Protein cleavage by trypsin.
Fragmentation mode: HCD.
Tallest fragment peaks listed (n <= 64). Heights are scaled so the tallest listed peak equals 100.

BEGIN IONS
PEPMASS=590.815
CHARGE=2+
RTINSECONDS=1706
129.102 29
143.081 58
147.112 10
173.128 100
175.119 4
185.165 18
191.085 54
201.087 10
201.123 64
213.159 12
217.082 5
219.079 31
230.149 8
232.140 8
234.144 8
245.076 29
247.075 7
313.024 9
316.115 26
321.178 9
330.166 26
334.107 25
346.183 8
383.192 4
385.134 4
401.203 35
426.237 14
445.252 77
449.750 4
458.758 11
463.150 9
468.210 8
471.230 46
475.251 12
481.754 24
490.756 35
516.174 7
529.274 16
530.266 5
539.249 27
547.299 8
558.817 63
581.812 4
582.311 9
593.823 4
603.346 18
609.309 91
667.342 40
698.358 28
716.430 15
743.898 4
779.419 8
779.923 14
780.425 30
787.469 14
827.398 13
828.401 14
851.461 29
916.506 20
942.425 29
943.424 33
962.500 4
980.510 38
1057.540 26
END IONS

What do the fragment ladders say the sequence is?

Precursor: m/z 590.815; charge: 2+; neutral mass: 1179.615 Da.

Beginning at water plus a proton (19.018), read the y ions from the C-terminus:
y1 147.112: +128.094 = K
y2 234.144: +87.032 = S
y3 321.178: +87.034 = S
y4 468.210: +147.032 = M(+15.99)
y5 539.249: +71.039 = A
y6 667.342: +128.093 = K
y7 780.425: +113.083 = L/I
y8 851.461: +71.036 = A
y9 980.510: +129.049 = E
From the final y ion to the whole peptide (MH+): 200.11 = tentatively L/I + S, or T + V, order unknown

The b series goes from the N-terminus, and its starting value is a proton (1.007):
b2 201.123: +200.116 = tentatively L/I + S, or T + V, order unknown
b3 330.166: +129.043 = E
b4 401.203: +71.037 = A

These singly charged ions give only part of the sequence: [200.116 Da]EALKAM(ox)SSK. L stands for leucine or isoleucine, which have the same mass.

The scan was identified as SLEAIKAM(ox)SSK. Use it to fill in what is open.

The gap of 200.116 is SL, calculated 200.116.
Calculated mass 1179.617 Da; observed 1179.615 Da.

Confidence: confident
Identified fragments: y1 +K (147.112), y2 +S (234.144), y3 +S (321.178), y4 +M(ox) (468.210), y5 +A (539.249), y6 +K (667.342), y7 +I (780.425), y8 +A (851.461), y8^2+ (426.237), y9 +E (980.510), y9^2+ (490.756), y10^2+ +L (547.299), b2 +SL (201.123), b3 +E (330.166), b4 +A (401.203), y1-H2O (129.102), y5-CH4SO (475.251), y6-CH4SO (603.346), y7-CH4SO (716.430), y8-CH4SO (787.469), y9-CH4SO (916.506), y9-H2O (962.500), y9-CH4SO^2+ (458.758), y9-H2O^2+ (481.754), b4-H2O (383.192), a2 (173.128), p-CH4SO^2+ (558.817), p-H2O^2+ (581.812), p-NH3^2+ (582.311)